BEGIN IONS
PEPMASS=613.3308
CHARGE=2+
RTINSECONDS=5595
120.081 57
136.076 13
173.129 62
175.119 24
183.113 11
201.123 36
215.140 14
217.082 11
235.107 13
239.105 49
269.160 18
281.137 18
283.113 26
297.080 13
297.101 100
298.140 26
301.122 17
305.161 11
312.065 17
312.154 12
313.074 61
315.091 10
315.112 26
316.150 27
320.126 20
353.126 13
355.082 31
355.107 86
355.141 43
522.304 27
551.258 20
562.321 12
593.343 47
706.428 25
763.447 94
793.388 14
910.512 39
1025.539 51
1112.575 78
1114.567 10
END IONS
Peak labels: 175.119 [y(1)] | 522.304 [y(4)] | 593.343 [y(5)] | 706.428 [y(6)] | 763.447 [y(7)] | 910.512 [y(8)] | 1025.539 [y(9)] | 1112.575 [y(10)] | 201.123 [b(2)] | 316.150 [b(3)] | 305.161 [y(2)-NH3] | 183.113 [b(2)-H2O] | 298.140 [b(3)-H2O] | 173.129 [a(2)] | 320.126 [DFG internal] | 120.081 [immonium F]
Rank 1: ISDFGLATVFR
Certainty: high
Chemical formula: C57H88N14O16
Calculated mass: 1224.6503 Da
Intensity explained: 49%
Cleavages seen: 8 of 10
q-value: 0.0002
Protein's organism: Homo sapiens
Neutral mass: 1224.647 Da
Order not fixed by the main ion series: T8-F10

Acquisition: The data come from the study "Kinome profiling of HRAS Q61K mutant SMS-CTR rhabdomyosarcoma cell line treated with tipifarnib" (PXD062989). Derived from Homo sapiens. Conditions of this sample: strain: SMS-CTR; material: rhabdomyosarcoma cell line; genotype: HRAS Q61K mutant; extract: multiplexed kinase inhibitor bead enrichment. The proteins had been digested by trypsin. MS2 spectra: HCD, acquired on Q Exactive HF.